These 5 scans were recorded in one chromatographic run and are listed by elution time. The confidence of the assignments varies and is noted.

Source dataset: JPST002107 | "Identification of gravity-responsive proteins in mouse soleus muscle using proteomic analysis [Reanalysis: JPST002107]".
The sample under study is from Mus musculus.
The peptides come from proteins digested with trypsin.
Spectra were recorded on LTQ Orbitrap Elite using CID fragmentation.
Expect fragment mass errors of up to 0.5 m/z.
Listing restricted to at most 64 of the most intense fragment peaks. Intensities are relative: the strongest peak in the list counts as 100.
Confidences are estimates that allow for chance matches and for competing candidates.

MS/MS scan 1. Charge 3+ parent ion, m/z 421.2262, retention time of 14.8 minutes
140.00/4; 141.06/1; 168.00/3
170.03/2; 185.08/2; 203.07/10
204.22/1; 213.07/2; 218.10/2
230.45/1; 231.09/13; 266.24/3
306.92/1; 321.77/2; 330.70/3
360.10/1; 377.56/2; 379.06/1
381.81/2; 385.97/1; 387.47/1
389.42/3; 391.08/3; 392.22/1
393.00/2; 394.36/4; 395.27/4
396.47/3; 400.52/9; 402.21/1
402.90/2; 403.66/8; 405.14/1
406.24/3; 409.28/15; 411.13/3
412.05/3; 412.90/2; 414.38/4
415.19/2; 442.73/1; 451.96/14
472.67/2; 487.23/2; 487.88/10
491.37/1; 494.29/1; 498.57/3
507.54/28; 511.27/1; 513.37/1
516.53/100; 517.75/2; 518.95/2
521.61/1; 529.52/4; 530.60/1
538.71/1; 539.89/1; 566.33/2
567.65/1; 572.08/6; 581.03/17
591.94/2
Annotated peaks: nothing assigned
Putative IDs: no reliable match
Precursor neutral mass: 1260.657 Da

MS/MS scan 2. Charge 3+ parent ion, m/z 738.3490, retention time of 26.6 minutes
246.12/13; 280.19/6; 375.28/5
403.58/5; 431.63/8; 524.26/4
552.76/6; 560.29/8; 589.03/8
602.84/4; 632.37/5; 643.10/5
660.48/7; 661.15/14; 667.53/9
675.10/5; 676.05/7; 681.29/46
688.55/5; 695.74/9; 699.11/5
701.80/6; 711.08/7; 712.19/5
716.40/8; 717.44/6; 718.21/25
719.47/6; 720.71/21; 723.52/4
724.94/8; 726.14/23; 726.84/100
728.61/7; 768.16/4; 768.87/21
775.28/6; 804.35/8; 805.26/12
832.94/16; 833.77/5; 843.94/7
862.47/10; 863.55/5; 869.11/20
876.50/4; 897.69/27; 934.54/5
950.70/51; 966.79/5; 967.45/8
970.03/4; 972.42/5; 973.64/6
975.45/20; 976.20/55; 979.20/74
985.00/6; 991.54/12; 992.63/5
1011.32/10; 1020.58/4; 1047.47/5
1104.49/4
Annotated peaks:
246.12	y2
375.28	y3
560.29	y4
688.55	y5
775.28	y6
862.47	y7
991.54	y8
1104.49	y9
552.76	y9^2+
724.94	y12^2+
768.87	y13^2+
832.94	y14^2+
897.69	y15^2+
979.20	y16^2+
695.74	y17^3+
667.53	b11-18^2+
975.45	b16-18^2+
661.15	y11^2+ or b5-17
1011.32	b17-18^2+ or b17-17^2+
863.55	y7 iso1
992.63	y8 iso1
Putative IDs:
1. QKYEESQSELESSQK[Carbamidomethyl]EAR, probability 0.65
2. QKYEESQSELESSQKE[Carbamidomethyl]AR, probability 0.05
The peaks do not settle the modification site.
Precursor neutral mass: 2212.025 Da

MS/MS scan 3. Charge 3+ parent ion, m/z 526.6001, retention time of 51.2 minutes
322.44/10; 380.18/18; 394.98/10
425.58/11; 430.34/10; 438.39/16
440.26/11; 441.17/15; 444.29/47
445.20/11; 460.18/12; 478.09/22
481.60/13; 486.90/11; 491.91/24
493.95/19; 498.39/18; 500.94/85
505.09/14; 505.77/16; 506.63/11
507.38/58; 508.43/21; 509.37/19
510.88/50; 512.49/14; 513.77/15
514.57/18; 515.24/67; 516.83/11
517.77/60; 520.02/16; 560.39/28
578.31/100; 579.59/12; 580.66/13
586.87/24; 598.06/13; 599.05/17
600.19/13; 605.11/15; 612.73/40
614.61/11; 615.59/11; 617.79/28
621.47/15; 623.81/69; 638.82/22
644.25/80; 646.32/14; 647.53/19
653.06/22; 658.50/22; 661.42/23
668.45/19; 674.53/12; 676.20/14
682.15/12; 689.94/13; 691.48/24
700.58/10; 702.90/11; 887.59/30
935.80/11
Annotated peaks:
507.38	y4
578.31	y5
691.48	y6
322.44	b5^2+
887.59	b7
444.29	b7^2+
500.94	b8^2+
586.87	b10^2+
560.39	y5-18
508.43	y4 iso1
Putative IDs:
1. SK[Carbamidomethyl]QLEDELATMQK, probability 0.25
2. [Carbamidomethyl]-SKQLEDELATMQK, probability 0.20
3. SKQLE[Carbamidomethyl]DELATMQK, probability 0.15
4. SKQLED[Carbamidomethyl]ELATMQK, probability 0.05
The peaks do not settle the modification site.
Precursor neutral mass: 1576.778 Da

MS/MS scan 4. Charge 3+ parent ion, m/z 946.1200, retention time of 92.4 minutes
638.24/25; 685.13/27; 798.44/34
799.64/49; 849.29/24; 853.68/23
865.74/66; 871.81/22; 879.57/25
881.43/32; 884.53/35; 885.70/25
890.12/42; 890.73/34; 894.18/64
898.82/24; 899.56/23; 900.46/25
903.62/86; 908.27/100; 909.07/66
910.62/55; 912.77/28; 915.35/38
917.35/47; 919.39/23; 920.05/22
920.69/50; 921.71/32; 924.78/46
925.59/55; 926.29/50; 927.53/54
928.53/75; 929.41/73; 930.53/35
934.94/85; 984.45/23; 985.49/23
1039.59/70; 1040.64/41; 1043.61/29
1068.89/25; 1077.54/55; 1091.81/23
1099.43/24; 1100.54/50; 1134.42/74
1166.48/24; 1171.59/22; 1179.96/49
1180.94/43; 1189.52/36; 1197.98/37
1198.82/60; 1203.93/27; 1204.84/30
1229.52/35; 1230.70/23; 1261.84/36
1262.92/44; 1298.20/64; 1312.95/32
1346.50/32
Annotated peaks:
926.29	y8
1039.59	y9
871.81	y15^2+
984.45	y17^2+
1099.43	y19^2+
1179.96	y20^2+
638.24	b5
685.13	b11^2+
849.29	b14^2+
898.82	b15^2+
798.44	y7 or y14^2+
1040.64	y9 iso1
Putative IDs:
1. SINYC[Carbamidomethyl]ETPKFQLDTVLQNFSSDTK picked at isotope +1, probability 0.65
2. SINYC[Carbamidomethyl]ETPKFQLDTVLQN[Deamidated]FSSDTK, probability 0.05
The extra dalton could be deamidation or an isotope peak.
Precursor neutral mass: 2835.338 Da (M+1 peak)

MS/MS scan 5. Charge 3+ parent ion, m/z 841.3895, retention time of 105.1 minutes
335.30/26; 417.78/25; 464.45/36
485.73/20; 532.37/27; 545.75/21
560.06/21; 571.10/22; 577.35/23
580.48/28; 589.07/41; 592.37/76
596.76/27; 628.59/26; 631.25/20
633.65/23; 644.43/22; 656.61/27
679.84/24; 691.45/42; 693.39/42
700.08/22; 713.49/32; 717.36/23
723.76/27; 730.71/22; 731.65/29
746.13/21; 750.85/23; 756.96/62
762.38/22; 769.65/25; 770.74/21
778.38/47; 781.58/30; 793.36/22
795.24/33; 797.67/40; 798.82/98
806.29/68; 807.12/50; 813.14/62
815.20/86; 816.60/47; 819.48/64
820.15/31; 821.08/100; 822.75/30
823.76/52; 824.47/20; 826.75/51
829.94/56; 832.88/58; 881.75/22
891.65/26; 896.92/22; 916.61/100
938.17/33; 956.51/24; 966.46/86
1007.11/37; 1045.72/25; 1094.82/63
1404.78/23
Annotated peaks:
335.30	y2
464.45	y3
592.37	y4
691.45	y5
762.38	y6
891.65	y7
816.60	b14^2+
916.61	b16^2+
1094.82	b19^2+
Putative IDs:
1. KM[Oxidation]ESDLTQLQ[Ammonia-loss]TEVEEAVQEC[Carbamidomethyl]R, probability 0.20
2. KM[Oxidation]ESDLTQ[Ammonia-loss]LQTEVEEAVQEC[Carbamidomethyl]R, probability 0.15
The peaks do not settle the modification site.
Precursor neutral mass: 2521.147 Da